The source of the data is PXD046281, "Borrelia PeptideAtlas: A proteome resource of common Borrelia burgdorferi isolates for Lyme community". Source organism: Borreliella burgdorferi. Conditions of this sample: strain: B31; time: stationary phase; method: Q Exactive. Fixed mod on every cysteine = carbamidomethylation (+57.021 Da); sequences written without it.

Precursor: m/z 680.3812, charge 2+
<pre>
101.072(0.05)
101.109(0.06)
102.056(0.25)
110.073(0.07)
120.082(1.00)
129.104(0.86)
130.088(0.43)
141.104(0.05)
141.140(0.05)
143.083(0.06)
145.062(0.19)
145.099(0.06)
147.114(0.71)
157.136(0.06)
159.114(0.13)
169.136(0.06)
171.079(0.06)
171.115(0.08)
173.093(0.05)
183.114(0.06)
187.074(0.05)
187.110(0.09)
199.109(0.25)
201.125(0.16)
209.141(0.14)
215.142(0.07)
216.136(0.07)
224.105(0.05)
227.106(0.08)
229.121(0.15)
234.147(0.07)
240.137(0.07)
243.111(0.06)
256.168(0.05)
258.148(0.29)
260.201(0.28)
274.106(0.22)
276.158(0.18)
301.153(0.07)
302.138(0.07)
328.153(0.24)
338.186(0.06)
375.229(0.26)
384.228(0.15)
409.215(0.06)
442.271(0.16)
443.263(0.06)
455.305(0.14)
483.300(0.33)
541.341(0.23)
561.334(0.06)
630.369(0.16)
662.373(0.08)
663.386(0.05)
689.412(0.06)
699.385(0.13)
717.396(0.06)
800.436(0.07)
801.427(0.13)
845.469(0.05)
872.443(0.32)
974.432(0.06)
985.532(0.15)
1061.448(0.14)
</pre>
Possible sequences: unidentified